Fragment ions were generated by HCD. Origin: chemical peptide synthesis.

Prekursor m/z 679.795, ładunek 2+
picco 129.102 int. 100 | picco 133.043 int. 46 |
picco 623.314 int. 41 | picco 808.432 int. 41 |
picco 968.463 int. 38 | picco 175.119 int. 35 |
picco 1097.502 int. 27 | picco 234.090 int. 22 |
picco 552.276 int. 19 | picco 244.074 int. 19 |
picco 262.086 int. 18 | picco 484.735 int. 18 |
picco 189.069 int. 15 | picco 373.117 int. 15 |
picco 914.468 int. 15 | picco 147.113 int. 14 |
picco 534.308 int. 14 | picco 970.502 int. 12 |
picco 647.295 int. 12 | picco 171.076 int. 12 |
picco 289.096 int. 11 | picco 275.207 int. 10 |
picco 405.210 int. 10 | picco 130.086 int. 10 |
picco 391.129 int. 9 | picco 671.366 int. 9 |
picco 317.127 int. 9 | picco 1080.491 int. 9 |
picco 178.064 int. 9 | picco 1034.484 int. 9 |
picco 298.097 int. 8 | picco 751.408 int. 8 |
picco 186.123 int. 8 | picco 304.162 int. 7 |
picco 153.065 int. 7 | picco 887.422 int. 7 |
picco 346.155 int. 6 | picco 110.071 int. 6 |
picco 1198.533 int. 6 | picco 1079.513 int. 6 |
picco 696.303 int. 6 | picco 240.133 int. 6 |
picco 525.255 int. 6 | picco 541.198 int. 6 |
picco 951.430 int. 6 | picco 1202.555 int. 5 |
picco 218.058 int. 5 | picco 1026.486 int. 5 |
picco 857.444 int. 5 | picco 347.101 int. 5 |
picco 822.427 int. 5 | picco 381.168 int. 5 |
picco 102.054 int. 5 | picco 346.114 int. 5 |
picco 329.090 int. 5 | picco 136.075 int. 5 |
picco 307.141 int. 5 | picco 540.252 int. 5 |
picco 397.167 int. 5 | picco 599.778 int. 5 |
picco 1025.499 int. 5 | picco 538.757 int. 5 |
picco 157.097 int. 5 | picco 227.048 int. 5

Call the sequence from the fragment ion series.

Neutral precursor mass: 1357.575 Da, from m/z 679.795 at charge 2+.

y ions read from the C-terminal end; the starting point is water plus a proton (19.018):
y1 175.119: +156.101 = R
y2 304.162: +129.043 = E
y3 405.210: +101.048 = T
y4 552.276: +147.066 = F
y5 623.314: +71.038 = A
y6 751.408: +128.094 = K
y7 808.432: +57.024 = G
y8 968.463: +160.031 = C(+57.02)
y9 1097.502: +129.039 = E
Interval from the last y ion to the full peptide (MH+): 261.08 = a gap (could be C(+57.02) + T, or M(+15.99) + N, in either order)

b ladder as read from the N-terminus, with a proton (1.007) as the base:
b2 262.086: +261.079 = a gap (could be C(+57.02) + T, or M(+15.99) + N, in either order)
b3 391.129: +129.043 = E

So far the sequence reads [gap 261.079]EC[Carbamidomethyl]GKAFTER, with masses in place of the unread parts.

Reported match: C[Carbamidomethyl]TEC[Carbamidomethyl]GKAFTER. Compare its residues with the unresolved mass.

261.079 = C[Carbamidomethyl]T (calculated 261.078)
The peptide's calculated mass is 1357.575 Da.

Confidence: 0.99
Matched peaks: [(175.119, "y1+"), (304.162, "y2+"), (405.210, "y3+"), (552.276, "y4+"), (623.314, "y5+"), (751.408, "y6+"), (808.432, "y7+"), (968.463, "y8+"), (484.735, "y8++"), (1097.502, "y9+"), (599.778, "y10++"), (262.086, "b2+"), (391.129, "b3+"), (951.430, "y8-NH3+"), (540.252, "y9-H2O++"), (244.074, "b2-H2O+"), (373.117, "b3-H2O+"), (133.043, "a1+"), (234.090, "a2+"), (186.123, "int(GK)"), (218.058, "int(C[Carbamidomethyl]G)"), (329.090, "int(EC[Carbamidomethyl]G-H2O)"), (346.155, "int(C[Carbamidomethyl]GK)"), (347.101, "int(EC[Carbamidomethyl]G)"), (102.054, "E immonium")]
Probable second peptide in the scan: GVC[Carbamidomethyl]QGWHC[Carbamidomethyl]VKK, charge 2, m/z 679.83; its peaks: y1+ 147.113, b2+ 157.097, y2+ 275.207, b3+ 317.127, y4+ 534.308, y5+ 671.366, y6+ 857.444, y7+ 914.468, y9+ 1202.555